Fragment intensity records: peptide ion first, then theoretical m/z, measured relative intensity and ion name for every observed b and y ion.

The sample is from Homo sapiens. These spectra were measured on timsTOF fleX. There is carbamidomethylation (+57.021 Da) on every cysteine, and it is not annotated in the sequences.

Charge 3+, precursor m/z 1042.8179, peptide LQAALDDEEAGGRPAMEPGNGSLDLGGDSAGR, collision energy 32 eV
384.224 43 b4
619.279 98 y7
900.913 95 y19++
1007.474 59 y21++
1035.985 74 y22++
1140.532 61 b23++
1200.546 75 y25++
1254.587 100 b25++
1258.059 96 y26++
1369.122 67 b28++
1443.152 44 y30++

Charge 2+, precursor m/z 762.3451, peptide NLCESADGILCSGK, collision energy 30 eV
291.166 36 y3
388.165 100 b3
451.197 93 y4
517.208 36 b4
564.281 35 y5
604.240 61 b5
675.277 34 b6
734.387 46 y7
790.304 32 b7
847.325 32 b8
849.413 28 y8
920.451 41 y9
960.409 6 b9
1007.483 30 y10
1073.493 45 b10
1136.525 12 y11
1233.524 11 b11
1296.556 27 y12
1320.556 41 b12

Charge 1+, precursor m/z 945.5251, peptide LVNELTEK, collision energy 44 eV
377.203 96 y3
456.245 70 b4
490.287 60 y4
569.329 54 b5
619.330 67 y5
670.377 72 b6
733.373 100 y6
799.420 58 b7

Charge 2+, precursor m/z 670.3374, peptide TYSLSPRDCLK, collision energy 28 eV
265.118 57 b2
352.150 25 b3
420.228 67 y3
465.234 57 b4
552.266 100 b5
875.440 37 y7
988.524 61 y8
1075.556 70 y9

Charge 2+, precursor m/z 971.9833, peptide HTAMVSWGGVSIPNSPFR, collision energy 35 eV
419.240 100 y3
441.191 64 b4
717.368 85 y6
917.484 62 y8
1026.483 77 b10
1130.595 16 y11
1226.599 62 b12
1403.707 59 y13

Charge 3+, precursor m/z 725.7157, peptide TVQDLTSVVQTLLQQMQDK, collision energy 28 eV
262.140 90 y2
390.198 100 y3
444.209 60 b4
502.266 32 y8++
521.239 64 y4
552.790 52 y9++
557.293 43 b5
616.819 61 y10++
649.297 65 y5
658.341 49 b6
745.373 76 b7
777.356 84 y6
844.441 58 b8
890.440 39 y7
943.509 48 b9
988.012 50 y17++
1003.524 59 y8
1071.568 49 b10
1104.572 16 y9
1172.616 52 b11
1232.630 48 y10

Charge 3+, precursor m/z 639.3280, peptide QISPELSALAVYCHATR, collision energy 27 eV
404.182 93 y6++
484.263 62 y4
581.295 56 y10++
624.811 43 y11++
644.293 52 y5
668.361 46 b6
681.353 100 y12++
745.875 77 y13++
794.401 47 y14++
807.357 36 y6
837.917 83 y15++
906.425 62 y7
977.462 34 y8
1490.742 63 y13

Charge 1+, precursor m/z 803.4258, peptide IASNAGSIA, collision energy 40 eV
272.160 2 b3
347.193 7 y4
386.203 24 b4
418.230 13 y5
457.241 45 b5
514.262 34 b6
532.273 25 y6
601.294 68 b7
619.305 55 y7
690.342 13 y8
714.378 100 b8

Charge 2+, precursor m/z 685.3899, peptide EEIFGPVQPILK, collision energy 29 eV
259.092 19 b2
372.177 100 b3
470.334 83 y4
519.245 59 b4
576.266 43 b5
598.392 50 y5
697.461 55 y6
772.388 37 b7
794.513 61 y7
851.535 47 y8
900.446 38 b8
998.603 55 y9
1110.583 26 b10
1111.687 40 y10
1223.667 6 b11

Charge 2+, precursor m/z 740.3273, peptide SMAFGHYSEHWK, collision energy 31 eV
333.192 100 y2
437.185 41 b4
631.266 72 b6
849.389 32 y6
1010.404 30 b9
1043.469 81 y8

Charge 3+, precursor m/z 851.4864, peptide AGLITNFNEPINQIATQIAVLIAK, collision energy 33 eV
355.234 78 b4
444.318 87 y4
543.386 71 y5
614.424 60 y6
727.508 79 y7
855.566 77 y8
956.614 32 y9
1027.651 100 y10
1412.717 57 b13